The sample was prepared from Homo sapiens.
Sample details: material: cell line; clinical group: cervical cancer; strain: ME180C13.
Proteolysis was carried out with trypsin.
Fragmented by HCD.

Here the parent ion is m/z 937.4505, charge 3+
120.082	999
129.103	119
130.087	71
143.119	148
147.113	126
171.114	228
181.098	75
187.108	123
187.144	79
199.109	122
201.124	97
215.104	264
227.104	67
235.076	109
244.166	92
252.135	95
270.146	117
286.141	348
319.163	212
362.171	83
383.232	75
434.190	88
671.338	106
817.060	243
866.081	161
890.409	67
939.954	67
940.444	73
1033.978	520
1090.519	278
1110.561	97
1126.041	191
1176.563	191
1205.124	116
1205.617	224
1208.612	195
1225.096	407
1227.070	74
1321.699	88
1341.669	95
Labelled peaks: 120.08 -> F immonium, 1033.98 -> y19 2+, 1225.10 -> y23 2+, 286.14 -> internal IDG, 1090.52 -> y20 2+, 215.10 -> b2, 817.06 -> y23 3+, 171.11 -> internal IG, 319.16 -> y3, 1126.04 -> y21 2+, 1176.56 -> y22 2+, 866.08 -> y24 3+, 143.12 -> internal IG-CO, 147.11 -> y1, 187.11 -> a2, 199.11 -> internal PT, 129.10 -> y1-H2O, 270.15 -> internal PTA, 252.14 -> internal PTA-H2O, 434.19 -> y4, 362.17 -> b3, 181.10 -> internal PT-H2O, 383.23 -> internal PTAI, 130.09 -> y1-NH3, 890.41 -> y16 2+, 939.95 -> y17 2+
Proposed peptide: VDFPTAIGMVVERDDGSTLMEIDGDK
P(correct): 0.90
Competing matches: none
Formula: C119H192N30O44S2
Precursor mass error: +5.2 ppm
Bonds covered: 11 of 25
Source protein: Actin-like protein 6A (ACTL6A, O96019)
Species: Homo sapiens
Observed mass: 2809.330 Da